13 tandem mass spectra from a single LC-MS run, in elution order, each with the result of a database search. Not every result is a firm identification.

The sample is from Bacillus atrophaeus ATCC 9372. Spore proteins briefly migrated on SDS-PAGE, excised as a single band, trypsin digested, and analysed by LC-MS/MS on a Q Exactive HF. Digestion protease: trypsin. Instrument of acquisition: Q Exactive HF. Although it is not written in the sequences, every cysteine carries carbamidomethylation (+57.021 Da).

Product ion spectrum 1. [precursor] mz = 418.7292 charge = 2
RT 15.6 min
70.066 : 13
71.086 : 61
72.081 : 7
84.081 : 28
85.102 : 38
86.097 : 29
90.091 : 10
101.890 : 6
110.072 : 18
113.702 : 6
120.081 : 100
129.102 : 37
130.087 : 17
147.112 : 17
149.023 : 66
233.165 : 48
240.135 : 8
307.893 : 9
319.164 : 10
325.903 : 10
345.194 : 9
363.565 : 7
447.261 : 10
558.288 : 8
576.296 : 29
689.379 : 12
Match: FLEKGDK
Chance of being right: 0.99
Alternatives: none found
Interpreted peaks: imm K-NH3 at 84.081; imm L/I at 86.097; imm F at 120.081; y1-H2O at 129.102; y1-NH3 at 130.087; y1 at 147.112; a2 at 233.165; y3 at 319.164; y6^2 at 345.194; y4 at 447.261; b5-NH3 at 558.288; y5 at 576.296; y6 at 689.379

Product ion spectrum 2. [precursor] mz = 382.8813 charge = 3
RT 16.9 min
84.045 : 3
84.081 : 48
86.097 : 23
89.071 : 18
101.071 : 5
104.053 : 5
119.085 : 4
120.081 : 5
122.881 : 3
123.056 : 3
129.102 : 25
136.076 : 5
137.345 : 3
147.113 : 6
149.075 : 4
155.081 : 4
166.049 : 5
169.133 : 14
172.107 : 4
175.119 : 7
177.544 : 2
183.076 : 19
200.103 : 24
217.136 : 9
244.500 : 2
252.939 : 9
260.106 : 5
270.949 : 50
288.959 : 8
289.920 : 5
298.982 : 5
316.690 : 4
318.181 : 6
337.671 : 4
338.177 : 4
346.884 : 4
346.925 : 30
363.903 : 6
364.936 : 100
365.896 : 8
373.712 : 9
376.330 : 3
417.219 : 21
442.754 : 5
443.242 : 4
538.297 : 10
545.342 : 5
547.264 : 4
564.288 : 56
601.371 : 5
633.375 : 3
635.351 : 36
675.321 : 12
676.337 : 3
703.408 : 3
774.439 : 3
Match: IMQAASGNVKK
Chance of being right: 0.90
Alternatives: none found
Interpreted peaks: imm Q-NH3 at 84.045; imm K-NH3 at 84.081; imm L/I at 86.097; imm Q at 101.071; imm M at 104.053; y1-H2O at 129.102; y1 at 147.113; a2 at 217.136; y6^2 at 316.690; y9-H2O^2 at 442.754; y9-NH3^2 at 443.242; y5 at 545.342; y7 at 703.408; y8 at 774.439

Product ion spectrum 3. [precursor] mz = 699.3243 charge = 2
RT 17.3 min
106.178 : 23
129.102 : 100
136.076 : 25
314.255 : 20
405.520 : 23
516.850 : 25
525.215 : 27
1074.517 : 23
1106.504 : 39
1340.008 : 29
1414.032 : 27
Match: KYKEEYYSCK
Chance of being right: 0.60
Alternatives: none found
Interpreted peaks: y1-H2O at 129.102; imm Y at 136.076; y8 at 1106.504

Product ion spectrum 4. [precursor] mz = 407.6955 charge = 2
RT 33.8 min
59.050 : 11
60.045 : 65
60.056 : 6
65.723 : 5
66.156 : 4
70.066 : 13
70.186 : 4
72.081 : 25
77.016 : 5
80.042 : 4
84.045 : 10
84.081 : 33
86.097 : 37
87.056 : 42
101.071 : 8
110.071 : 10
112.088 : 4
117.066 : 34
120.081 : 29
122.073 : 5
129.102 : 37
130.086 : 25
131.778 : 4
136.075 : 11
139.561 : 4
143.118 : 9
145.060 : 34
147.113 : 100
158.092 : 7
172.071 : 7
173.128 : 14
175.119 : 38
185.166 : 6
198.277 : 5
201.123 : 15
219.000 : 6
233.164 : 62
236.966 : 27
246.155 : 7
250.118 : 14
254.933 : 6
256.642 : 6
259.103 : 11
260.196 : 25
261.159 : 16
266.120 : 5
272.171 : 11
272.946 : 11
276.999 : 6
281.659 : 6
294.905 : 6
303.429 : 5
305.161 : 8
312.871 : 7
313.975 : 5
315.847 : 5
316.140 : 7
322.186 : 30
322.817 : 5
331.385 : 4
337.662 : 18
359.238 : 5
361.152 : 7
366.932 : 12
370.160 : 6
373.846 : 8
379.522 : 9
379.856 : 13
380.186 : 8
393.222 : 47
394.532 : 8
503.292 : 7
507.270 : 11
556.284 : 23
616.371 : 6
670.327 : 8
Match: SGNYAFR
Chance of being right: 0.99
Alternatives: none found
Interpreted peaks: a1 at 60.045; imm N at 87.056; imm R-NH3 at 112.088; a2 at 117.066; imm F at 120.081; imm Y at 136.075; b2 at 145.060; y1-NH3 at 158.092; y1 at 175.119; b3 at 259.103; y2-NH3 at 305.161; y2 at 322.186; y3 at 393.222; y4 at 556.284; y5 at 670.327

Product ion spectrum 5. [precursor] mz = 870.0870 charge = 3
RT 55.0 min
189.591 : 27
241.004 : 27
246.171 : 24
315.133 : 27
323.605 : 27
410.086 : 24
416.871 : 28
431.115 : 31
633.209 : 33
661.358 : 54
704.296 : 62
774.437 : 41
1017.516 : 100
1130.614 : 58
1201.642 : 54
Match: SKNTTDTANSDSNAALNELGEEAKK
Chance of being right: 0.60
Alternatives: none found
Interpreted peaks: y6 at 661.358; b14^2 at 704.296; y7 at 774.437; y9 at 1017.516; y10 at 1130.614; y11 at 1201.642

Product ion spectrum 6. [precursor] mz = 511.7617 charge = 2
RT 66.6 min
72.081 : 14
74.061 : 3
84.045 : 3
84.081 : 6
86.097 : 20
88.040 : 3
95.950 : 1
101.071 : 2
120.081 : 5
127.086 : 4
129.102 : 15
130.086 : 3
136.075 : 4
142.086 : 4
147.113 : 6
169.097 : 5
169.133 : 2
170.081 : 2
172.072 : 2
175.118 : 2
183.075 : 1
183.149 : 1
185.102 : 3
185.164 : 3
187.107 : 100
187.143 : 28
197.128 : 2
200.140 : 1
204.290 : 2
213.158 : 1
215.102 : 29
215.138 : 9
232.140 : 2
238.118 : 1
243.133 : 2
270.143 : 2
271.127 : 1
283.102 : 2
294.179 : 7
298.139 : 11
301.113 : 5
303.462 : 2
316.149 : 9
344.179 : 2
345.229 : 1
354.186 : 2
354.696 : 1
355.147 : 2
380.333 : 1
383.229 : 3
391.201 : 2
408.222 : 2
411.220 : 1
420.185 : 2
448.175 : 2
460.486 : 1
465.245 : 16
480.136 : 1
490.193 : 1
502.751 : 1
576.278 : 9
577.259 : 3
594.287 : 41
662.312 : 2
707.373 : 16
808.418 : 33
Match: DVTIEGNFK
Chance of being right: 0.99
Alternatives: none found
Interpreted peaks: imm V at 72.081; imm T at 74.061; imm E-H2O at 84.045; imm K-NH3 at 84.081; imm L/I at 86.097; a1 at 88.040; imm F at 120.081; y1-H2O at 129.102; y1-NH3 at 130.086; y1 at 147.113; internal GN at 172.072; a2 at 187.107; internal TI-CO at 187.143; internal TI-H2O at 197.128; b2 at 215.102; internal TI at 215.138; internal IE at 243.133; internal EGN-H2O at 283.102; y2 at 294.179; b3-H2O at 298.139; internal EGN at 301.113; b3 at 316.149; internal TIE at 344.179; y6^2 at 354.186; y3-NH3 at 391.201; y3 at 408.222; b4-H2O at 411.220; y4 at 465.245; prec-H2O^2 at 502.751; y5-H2O at 576.278; y5-NH3 at 577.259; y5 at 594.287; y6 at 707.373; y7 at 808.418

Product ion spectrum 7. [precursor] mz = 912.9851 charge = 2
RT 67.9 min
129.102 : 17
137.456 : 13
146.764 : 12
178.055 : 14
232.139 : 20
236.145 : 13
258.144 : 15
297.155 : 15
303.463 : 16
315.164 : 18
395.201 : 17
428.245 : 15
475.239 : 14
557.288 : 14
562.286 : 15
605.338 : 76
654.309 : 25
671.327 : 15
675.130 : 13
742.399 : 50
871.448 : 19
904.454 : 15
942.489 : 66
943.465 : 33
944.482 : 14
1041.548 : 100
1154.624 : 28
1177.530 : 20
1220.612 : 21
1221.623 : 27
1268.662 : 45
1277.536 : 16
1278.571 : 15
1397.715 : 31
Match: GKELENIVAEHPLYGR
Chance of being right: 0.99
Alternatives: none found
Interpreted peaks: y2 at 232.139; internal KE at 258.144; b3-H2O at 297.155; b3 at 315.164; y3 at 395.201; b4 at 428.245; b5 at 557.288; y5 at 605.338; b6-NH3 at 654.309; b6 at 671.327; y6 at 742.399; y7 at 871.448; prec-NH3^2 at 904.454; y8 at 942.489; y9 at 1041.548; y10 at 1154.624; b11 at 1220.612; b11 M+1 at 1221.623; y11 at 1268.662; y12 at 1397.715

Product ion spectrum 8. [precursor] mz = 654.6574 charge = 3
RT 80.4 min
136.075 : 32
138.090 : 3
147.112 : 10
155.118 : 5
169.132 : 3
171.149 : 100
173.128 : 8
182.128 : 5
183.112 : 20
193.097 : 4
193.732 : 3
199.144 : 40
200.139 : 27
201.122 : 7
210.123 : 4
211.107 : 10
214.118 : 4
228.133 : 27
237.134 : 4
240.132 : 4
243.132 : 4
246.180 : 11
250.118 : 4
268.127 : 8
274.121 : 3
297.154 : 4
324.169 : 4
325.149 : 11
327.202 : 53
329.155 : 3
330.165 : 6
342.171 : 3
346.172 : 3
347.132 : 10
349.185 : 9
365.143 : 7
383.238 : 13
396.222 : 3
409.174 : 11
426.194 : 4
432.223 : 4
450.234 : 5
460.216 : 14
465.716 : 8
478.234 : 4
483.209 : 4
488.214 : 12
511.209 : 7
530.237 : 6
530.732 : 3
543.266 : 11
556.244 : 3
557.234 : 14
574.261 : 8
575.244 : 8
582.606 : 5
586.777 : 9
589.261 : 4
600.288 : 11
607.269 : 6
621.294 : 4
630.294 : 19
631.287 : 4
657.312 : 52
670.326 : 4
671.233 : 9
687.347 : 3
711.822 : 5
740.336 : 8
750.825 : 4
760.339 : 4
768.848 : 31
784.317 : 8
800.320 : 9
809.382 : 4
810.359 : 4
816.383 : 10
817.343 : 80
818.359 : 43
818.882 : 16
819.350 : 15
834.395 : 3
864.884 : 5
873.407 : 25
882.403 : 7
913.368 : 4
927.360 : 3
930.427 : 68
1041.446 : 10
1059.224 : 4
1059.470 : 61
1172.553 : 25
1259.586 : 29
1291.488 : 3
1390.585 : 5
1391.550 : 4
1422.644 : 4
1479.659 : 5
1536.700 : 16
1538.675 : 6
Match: VVQVGGYSLELCGGCHVK
Chance of being right: 0.99
Alternatives: none found
Interpreted peaks: imm Y at 136.075; y1 at 147.112; a2 at 171.149; internal SL-CO at 173.128; internal SL-H2O at 183.112; b2 at 199.144; internal VQ-CO at 200.139; internal SL at 201.122; internal VGG at 214.118; internal VQ at 228.133; internal HV at 237.134; internal LE at 243.132; y2 at 246.180; internal LC at 274.121; b3 at 327.202; y6^2 at 329.155; internal SLE at 330.165; internal GGYS at 365.143; y3 at 383.238; y7^2 at 409.174; y8^2 at 465.716; y9^2 at 530.237; y4 at 543.266; y10^2 at 586.777; y5 at 600.288; y11-H2O^2 at 621.294; y11^2 at 630.294; y6 at 657.312; y12^2 at 711.822; y13^2 at 740.336; y14-NH3^2 at 760.339; y14^2 at 768.848; y7-NH3 at 800.320; y15-H2O^2 at 809.382; y7 at 817.343; y16-H2O^2 at 873.407; y16^2 at 882.403; y8 at 930.427; y9-H2O at 1041.446; y9 at 1059.470; y10 at 1172.553; y11 at 1259.586; y12 at 1422.644; y13 at 1479.659; y14 at 1536.700

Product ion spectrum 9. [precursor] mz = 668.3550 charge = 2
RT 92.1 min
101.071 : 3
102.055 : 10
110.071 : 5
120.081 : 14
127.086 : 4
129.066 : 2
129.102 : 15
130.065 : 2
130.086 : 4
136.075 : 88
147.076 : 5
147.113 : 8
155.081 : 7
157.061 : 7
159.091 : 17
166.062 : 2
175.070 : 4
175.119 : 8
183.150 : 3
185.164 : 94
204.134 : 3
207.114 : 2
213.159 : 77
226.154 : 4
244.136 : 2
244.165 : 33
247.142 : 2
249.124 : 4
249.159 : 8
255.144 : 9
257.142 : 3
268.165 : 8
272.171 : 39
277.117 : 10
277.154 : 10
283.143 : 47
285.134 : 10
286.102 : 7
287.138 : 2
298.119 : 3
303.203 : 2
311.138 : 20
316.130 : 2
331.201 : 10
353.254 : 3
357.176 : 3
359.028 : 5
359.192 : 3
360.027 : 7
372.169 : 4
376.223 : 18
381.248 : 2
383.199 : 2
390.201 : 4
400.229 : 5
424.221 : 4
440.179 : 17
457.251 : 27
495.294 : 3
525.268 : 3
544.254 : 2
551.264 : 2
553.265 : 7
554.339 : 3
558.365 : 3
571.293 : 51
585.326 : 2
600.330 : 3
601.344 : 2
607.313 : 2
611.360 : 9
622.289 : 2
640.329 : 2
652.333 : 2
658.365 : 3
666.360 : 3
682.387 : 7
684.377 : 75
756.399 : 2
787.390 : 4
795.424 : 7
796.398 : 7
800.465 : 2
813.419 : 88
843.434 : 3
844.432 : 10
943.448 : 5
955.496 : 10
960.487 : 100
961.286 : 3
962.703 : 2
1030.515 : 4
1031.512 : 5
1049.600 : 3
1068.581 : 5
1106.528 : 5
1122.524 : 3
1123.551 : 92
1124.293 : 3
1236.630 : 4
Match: VLYFELNGQPR
Chance of being right: 0.99
Alternatives: none found
Interpreted peaks: imm Q at 101.071; imm E at 102.055; imm F at 120.081; imm Y at 136.075; y1 at 175.119; a2 at 185.164; b2 at 213.159; internal FE-CO at 249.124; internal LY-CO at 249.159; y2-NH3 at 255.144; y2 at 272.171; internal FE at 277.117; internal LY at 277.154; internal YF-CO at 283.143; internal YF at 311.138; internal ELN at 357.176; b3 at 376.223; y3-NH3 at 383.199; internal FEL at 390.201; y3 at 400.229; internal LYF at 424.221; internal YFE at 440.179; y4 at 457.251; internal LYFE at 553.265; y5 at 571.293; b5 at 652.333; y6 at 684.377; y7-NH3 at 796.398; y7 at 813.419; y8 at 960.487; y9-NH3 at 1106.528; y9 at 1123.551; y10 at 1236.630

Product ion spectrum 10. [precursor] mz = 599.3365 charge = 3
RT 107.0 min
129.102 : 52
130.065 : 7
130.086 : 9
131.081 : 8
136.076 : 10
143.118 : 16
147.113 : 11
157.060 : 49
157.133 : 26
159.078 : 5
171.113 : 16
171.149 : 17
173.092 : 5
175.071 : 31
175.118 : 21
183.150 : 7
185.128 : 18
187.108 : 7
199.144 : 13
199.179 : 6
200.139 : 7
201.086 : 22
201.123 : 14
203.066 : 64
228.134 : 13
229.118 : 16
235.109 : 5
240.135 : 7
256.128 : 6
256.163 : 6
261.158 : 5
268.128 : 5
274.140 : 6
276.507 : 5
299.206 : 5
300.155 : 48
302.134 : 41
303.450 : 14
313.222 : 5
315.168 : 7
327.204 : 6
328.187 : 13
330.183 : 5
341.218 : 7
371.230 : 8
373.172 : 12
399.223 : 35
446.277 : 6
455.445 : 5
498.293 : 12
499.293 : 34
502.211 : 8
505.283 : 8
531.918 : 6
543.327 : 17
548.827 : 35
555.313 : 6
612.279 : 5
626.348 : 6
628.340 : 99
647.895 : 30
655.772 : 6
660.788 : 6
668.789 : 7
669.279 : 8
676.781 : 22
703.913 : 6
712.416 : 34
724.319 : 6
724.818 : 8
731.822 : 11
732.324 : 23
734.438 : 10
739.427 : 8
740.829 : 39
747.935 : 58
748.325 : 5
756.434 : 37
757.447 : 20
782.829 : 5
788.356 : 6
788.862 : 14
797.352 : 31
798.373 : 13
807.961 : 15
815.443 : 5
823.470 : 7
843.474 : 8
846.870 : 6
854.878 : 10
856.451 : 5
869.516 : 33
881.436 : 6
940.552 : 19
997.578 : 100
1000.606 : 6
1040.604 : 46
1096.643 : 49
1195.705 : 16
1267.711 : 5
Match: SDVAEVVVGALKPIQDR
Chance of being right: 0.99
Alternatives: none found
Interpreted peaks: internal VA-CO at 143.118; internal AL-CO at 157.133; internal VA at 171.113; internal VV-CO at 171.149; internal AE-CO at 173.092; a2 at 175.071; y1 at 175.118; internal AL at 185.128; internal VV at 199.144; internal AE at 201.086; internal EV-CO at 201.123; b2 at 203.066; internal VGA at 228.134; internal EV at 229.118; internal VVG at 256.163; a3 at 274.140; internal VAE at 300.155; b3 at 302.134; internal ALK at 313.222; internal VVGA at 327.204; internal EVV at 328.187; internal VGAL at 341.218; b4 at 373.172; internal VAEV at 399.223; y9^2 at 499.293; b5 at 502.211; y10^2 at 548.827; y5 at 628.340; y12^2 at 647.895; y13^2 at 712.416; y14-NH3^2 at 739.427; y14^2 at 747.935; y6 at 756.434; y7 at 869.516; y8 at 940.552; y9 at 997.578; y10 at 1096.643; y11 at 1195.705

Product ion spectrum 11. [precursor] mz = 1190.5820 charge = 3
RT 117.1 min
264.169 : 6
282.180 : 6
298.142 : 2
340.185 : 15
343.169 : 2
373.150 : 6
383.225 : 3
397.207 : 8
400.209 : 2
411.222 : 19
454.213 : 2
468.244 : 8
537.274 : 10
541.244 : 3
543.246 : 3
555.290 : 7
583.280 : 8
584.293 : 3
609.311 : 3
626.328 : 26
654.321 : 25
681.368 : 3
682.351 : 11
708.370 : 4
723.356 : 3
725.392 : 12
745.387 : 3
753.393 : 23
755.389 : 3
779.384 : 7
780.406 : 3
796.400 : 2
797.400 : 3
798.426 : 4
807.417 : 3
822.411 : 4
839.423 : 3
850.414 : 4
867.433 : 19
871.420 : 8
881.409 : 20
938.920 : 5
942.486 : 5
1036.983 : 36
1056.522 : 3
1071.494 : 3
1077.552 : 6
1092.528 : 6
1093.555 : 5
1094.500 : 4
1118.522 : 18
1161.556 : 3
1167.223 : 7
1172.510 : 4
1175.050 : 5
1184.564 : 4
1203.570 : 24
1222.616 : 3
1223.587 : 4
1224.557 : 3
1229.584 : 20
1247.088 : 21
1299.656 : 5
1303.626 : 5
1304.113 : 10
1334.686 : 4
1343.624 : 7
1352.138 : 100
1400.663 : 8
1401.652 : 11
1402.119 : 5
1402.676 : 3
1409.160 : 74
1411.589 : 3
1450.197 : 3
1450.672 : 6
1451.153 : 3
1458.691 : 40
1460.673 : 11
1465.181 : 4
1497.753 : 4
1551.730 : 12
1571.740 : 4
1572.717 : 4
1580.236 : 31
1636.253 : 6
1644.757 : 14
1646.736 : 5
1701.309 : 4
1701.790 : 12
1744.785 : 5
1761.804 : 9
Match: APIEGWVNPLSGLYPVDFNRDGTYELEAYQR
Chance of being right: 0.99
Alternatives: none found
Interpreted peaks: b3-H2O at 264.169; b3 at 282.180; internal PIE at 340.185; internal EGW at 373.150; a4 at 383.225; internal PIEG at 397.207; b4 at 411.222; b5 at 468.244; y4 at 537.274; internal PIEGW at 583.280; a6 at 626.328; b6 at 654.321; internal PIEGWV at 682.351; a7 at 725.392; b7 at 753.393; y6 at 779.384; b8-NH3 at 850.414; b8 at 867.433; y14^2 at 881.409; y15^2 at 938.920; y17^2 at 1036.983; y8 at 1071.494; b10 at 1077.552; y18^2 at 1118.522; y19^2 at 1175.050; prec-H2O^3 at 1184.564; y20^2 at 1203.570; y10 at 1229.584; y21^2 at 1247.088; y22^2 at 1303.626; b13 at 1334.686; y23-NH3^2 at 1343.624; y23^2 at 1352.138; y24-NH3^2 at 1400.663; y24^2 at 1409.160; y25-NH3^2 at 1450.197; y25^2 at 1458.691; b14 at 1497.753; y26^2 at 1551.730; y27-NH3^2 at 1571.740; y27^2 at 1580.236; y28-NH3^2 at 1636.253; y28^2 at 1644.757; y29^2 at 1701.309; y14-NH3 at 1744.785; y14 at 1761.804

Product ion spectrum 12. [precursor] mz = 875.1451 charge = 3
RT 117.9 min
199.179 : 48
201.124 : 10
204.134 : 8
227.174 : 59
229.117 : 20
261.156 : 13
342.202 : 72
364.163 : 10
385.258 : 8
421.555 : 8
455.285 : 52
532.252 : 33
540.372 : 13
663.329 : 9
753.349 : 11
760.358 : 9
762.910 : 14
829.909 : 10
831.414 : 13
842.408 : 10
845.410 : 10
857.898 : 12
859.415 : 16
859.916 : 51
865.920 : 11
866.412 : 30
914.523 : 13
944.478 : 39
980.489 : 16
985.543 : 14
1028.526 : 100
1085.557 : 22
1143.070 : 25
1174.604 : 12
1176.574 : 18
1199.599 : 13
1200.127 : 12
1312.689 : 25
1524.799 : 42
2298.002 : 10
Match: LLIDLPAPEHPDANAAAAVQELLGGK
Chance of being right: 0.90
Alternatives: none found
Interpreted peaks: a2 at 199.179; internal ID-CO at 201.124; y2 at 204.134; b2 at 227.174; internal ID at 229.117; y3 at 261.156; internal LID at 342.202; internal PEH at 364.163; b4 at 455.285; internal PAPEH at 532.252; y16^2 at 762.910; y9 at 914.523; y19^2 at 944.478; y21^2 at 1028.526; y16 at 1524.799

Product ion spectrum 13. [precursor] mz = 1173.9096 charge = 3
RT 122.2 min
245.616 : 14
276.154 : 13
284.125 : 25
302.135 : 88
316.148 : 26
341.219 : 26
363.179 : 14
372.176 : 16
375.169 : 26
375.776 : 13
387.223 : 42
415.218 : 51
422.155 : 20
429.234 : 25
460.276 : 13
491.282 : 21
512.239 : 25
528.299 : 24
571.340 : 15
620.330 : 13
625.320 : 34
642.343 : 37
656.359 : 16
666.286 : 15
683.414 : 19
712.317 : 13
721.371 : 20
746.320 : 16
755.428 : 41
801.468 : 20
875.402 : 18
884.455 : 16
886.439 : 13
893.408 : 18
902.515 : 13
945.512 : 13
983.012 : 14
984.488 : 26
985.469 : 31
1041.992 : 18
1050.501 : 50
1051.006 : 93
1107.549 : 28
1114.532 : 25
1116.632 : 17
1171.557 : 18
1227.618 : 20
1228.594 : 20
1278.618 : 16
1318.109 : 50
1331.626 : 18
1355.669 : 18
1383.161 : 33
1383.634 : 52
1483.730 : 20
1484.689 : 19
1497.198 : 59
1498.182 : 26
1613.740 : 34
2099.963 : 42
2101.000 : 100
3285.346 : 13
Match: VSDLINIMYEELPYNLEEQLETYTQKESK
Chance of being right: 0.90
Alternatives: none found
Interpreted peaks: b3-H2O at 284.125; b3 at 302.135; internal SDL at 316.148; internal LIN at 341.219; internal EEL at 372.176; a4 at 387.223; b4 at 415.218; internal YEE at 422.155; internal SDLI at 429.234; y4 at 491.282; b5 at 528.299; b6-NH3 at 625.320; b6 at 642.343; b7 at 755.428; y8 at 984.488; y17-NH3^2 at 1041.992; y17^2 at 1050.501; y17^2 M+1 at 1051.006; y19^2 at 1171.557; y22^2 at 1383.161; y12 at 1483.730